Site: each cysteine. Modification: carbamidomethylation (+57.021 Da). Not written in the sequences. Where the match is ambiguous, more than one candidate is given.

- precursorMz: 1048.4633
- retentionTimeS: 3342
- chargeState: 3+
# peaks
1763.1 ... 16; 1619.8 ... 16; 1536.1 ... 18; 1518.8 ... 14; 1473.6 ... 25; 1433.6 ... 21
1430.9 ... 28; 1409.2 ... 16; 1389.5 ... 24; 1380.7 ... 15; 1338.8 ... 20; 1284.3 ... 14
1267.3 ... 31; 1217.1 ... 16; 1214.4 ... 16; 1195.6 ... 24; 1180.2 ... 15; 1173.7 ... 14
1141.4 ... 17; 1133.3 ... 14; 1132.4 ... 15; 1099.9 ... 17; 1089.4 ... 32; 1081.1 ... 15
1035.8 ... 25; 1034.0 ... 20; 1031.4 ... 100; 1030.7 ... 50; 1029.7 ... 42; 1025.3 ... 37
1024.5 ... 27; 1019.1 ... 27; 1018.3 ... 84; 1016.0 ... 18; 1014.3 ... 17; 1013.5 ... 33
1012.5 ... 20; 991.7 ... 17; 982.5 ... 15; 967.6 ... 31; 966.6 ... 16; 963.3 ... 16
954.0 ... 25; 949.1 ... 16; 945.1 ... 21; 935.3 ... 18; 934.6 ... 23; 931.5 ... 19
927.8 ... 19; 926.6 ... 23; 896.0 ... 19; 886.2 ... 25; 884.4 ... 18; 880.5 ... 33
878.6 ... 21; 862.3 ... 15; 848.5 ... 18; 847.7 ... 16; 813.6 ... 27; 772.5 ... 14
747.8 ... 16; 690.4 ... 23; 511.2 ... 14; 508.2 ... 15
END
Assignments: 813.6 [y14^2+]; 880.5 [y7]; 935.3 [y16^2+]; 967.6 [y8]; 1089.4 [b20^2+]; 1132.4 [b21^2+]; 1173.7 [y20^2+]; 1195.6 [y10]; 1217.1 [y21^2+]; 1338.8 [y23^2+]; 1430.9 [y25^2+]; 1518.8 [b14]
Best hit: APN[Deamidated]AIGWSFTTQNEGPEM[Oxidation]DISSPDFVCR, more likely than not

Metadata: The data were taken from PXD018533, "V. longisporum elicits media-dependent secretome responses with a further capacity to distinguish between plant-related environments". Species sampled: Verticillium longisporum. The proteins had been digested by trypsin. Spectra were acquired by CID fragmentation; the instrument was LTQ Orbitrap Velos. Expect fragment mass errors of up to 0.5 m/z.